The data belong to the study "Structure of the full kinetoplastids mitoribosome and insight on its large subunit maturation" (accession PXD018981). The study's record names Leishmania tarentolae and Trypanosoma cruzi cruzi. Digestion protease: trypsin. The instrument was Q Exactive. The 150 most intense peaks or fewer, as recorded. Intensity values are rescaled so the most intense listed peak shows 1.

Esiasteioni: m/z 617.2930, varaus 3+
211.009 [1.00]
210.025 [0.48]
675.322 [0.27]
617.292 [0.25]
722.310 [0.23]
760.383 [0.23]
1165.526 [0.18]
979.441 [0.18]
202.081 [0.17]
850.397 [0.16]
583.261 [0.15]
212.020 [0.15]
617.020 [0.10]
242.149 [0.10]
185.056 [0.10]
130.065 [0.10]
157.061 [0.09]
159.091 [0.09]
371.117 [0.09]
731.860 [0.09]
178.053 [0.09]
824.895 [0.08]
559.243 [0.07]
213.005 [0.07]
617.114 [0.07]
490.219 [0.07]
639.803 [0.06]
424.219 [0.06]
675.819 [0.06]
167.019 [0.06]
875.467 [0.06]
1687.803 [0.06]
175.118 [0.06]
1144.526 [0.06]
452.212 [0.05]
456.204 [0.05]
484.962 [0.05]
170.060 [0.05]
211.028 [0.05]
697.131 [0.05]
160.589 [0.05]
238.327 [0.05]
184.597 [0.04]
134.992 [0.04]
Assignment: SNEGLALWEKYC(cam)HSR
Probability correct: 0.99
Other candidates: none found
Elemental formula: C80H120N24O25S
Monoisotopic mass: 1848.8577 Da
Precursor mass error: -0.3 ppm
Matched intensity: 48%
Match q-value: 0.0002
From protein: Uncharacterized protein (ECC02_000126, A0A7J6YIU3)
Residues: 133-147
Neutral mass: 1848.857 Da
What each peak is: 159.091: Imm-W, 175.118: y1, 185.056: b2-NH3, 202.081: b2, 242.149: int. GLA, 371.117: b4-NH3, 490.219: y7^2+, 559.243: y4, 583.261: y8^2+, 617.292: precursor^3+, 639.803: y9^2+, 675.322: y10^2+, 675.819: y10^2+ 13C, 722.310: y5, 731.860: y11^2+, 760.383: y12^2+, 824.895: y13^2+, 850.397: y6, 979.441: y7, 1165.526: y8